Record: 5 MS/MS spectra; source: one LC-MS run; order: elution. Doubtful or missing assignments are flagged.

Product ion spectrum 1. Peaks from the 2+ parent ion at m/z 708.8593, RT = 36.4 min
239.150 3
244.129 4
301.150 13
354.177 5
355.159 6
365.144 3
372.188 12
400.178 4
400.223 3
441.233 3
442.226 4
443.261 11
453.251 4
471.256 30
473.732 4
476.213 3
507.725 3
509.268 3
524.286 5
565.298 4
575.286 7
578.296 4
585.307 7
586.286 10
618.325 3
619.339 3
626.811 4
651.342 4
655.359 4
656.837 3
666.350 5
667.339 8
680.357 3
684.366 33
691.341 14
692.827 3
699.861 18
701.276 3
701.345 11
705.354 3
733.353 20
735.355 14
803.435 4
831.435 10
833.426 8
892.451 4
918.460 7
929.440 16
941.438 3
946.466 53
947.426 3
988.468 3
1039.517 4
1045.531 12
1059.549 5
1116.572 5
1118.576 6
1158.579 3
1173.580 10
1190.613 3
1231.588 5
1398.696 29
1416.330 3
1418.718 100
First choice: not identified

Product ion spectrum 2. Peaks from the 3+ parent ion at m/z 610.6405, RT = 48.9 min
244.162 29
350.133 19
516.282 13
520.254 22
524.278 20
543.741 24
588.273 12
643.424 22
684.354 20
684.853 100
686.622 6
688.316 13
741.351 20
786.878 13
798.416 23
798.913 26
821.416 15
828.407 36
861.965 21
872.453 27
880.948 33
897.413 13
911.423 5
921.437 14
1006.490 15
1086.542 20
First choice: not identified

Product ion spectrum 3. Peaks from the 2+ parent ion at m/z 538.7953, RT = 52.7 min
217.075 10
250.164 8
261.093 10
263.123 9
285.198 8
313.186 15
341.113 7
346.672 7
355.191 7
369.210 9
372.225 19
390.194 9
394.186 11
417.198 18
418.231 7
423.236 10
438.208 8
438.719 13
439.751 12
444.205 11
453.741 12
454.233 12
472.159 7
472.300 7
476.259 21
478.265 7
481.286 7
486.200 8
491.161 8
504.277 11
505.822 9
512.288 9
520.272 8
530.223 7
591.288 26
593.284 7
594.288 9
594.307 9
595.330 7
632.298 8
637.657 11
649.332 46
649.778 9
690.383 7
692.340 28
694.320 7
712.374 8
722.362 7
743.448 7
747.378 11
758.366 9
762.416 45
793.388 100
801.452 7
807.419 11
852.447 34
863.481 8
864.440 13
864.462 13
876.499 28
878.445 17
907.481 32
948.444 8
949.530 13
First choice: GLITTDVMAR
P(correct): 85%
Close rivals: other (prob. 15%)
Marked peaks: 476.259 = y4, 591.288 = y5, 692.340 = y6, 346.672 = y6++, 793.388 = y7, 453.741 = y8++, 417.198 = int TTDV

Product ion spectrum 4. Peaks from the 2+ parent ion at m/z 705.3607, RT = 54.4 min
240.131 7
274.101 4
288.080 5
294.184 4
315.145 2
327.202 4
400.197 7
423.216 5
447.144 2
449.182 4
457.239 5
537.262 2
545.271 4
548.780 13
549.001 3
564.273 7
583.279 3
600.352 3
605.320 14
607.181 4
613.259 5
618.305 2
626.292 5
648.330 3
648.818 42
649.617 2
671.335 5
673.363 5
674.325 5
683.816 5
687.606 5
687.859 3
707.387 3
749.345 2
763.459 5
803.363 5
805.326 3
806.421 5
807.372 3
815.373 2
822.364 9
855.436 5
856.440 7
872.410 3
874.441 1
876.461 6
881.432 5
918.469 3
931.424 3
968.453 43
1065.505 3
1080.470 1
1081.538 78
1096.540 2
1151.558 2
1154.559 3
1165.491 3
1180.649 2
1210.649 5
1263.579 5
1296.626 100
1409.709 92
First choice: unassigned

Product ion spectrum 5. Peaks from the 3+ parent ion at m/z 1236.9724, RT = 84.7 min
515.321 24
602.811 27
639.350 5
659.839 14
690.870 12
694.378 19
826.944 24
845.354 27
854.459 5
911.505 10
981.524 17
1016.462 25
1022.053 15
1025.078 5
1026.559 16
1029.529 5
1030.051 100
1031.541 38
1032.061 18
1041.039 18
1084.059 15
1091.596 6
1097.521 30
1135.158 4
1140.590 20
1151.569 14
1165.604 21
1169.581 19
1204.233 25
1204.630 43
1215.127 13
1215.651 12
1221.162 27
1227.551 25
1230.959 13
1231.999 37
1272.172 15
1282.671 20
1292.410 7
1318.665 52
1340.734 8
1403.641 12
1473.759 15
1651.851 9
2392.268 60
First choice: unknown

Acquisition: The sample was sourced from Flavobacterium johnsoniae. Recorded for this sample: medium: CYE medium. Proteolysis was carried out with trypsin. Acquisition was done on timsTOF Pro.